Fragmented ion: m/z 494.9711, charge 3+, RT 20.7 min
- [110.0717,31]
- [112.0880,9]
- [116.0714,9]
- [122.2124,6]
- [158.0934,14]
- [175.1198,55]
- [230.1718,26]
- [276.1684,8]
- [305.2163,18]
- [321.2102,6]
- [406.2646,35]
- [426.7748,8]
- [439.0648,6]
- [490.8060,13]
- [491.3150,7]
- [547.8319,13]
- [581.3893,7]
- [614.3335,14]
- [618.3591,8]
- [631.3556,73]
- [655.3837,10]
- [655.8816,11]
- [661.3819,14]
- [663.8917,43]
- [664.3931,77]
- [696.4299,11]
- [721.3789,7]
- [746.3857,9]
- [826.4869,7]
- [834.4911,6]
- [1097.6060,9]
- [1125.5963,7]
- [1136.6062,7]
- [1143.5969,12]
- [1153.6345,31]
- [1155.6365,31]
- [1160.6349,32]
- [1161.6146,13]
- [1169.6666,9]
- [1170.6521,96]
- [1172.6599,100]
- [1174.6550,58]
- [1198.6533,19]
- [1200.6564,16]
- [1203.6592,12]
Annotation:
ion	m/z
y_5	631.3556
y_1	175.1198
intact tag	305.2163
y_1-NH3	158.0934
y_5-NH3	614.3335
b_3++	490.8060
b_4++	547.8319
Imm-R-NH3	112.0880
y_6	746.3857
y_2	276.1684
b_2++	426.7748
Ranking:
- [TMTpro]-K[TMTpro]DQNLTR - firm
Modified residues: a TMTpro tag on the N-terminus and a TMTpro tag on K1 | Theoretical neutral mass: 1481.8811 Da | Backbone bonds with an ion: 6 of 6 | Organism: Mus musculus

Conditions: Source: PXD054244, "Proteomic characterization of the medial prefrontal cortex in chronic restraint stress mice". Organism of origin: Mus musculus. Conditions of this sample: material: medial prefrontal cortex. Protein digestion was performed with trypsin. Tandem mass spectra were obtained on Orbitrap Fusion Lumos.